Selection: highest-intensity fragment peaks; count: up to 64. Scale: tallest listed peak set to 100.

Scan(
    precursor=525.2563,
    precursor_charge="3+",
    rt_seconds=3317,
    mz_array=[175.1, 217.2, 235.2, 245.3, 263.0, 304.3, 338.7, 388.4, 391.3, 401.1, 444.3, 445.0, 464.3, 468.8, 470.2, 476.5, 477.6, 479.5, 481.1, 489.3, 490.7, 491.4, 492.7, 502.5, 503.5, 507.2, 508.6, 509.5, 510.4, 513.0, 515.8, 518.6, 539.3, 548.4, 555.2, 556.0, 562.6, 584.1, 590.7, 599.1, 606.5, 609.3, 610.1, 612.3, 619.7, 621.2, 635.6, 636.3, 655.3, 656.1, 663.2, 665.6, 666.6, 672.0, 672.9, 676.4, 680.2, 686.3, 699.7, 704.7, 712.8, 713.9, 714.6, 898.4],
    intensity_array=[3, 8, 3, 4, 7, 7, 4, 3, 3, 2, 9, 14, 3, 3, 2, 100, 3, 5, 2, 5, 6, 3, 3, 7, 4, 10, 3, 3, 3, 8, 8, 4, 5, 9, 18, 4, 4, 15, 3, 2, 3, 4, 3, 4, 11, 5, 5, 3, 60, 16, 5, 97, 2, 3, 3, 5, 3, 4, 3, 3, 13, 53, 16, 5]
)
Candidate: FPYYDIVKDEER (confidence 0.99)
PTMs: none | Chemical formula: C73H104N16O23 | Calculated mass: 1572.7460 Da | Explained intensity: 54% | Bonds covered: 10 of 11 | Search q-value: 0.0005 | Neutral mass: 1572.747 Da
Assignments: 175.1 is y1, 217.2 is a2 or y3++, 245.3 is b2, 304.3 is y2, 388.4 is y6++, 444.3 is y10+++, 445.0 is y7++, 476.5 is y11+++, 502.5 is y8++, 548.4 is y4, 584.1 is y9++, 665.6 is y10++, 676.4 is y5, 686.3 is b5, 713.9 is y11++, 898.4 is b7

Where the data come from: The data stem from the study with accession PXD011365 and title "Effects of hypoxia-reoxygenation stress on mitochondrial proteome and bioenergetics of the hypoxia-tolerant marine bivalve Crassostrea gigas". Sampled organism(s): Magallana gigas. Experimental condition: material: gill mitochondria. Digestion: trypsin. The spectra were recorded with CID fragmentation. Expect fragment mass errors of up to 0.5 m/z.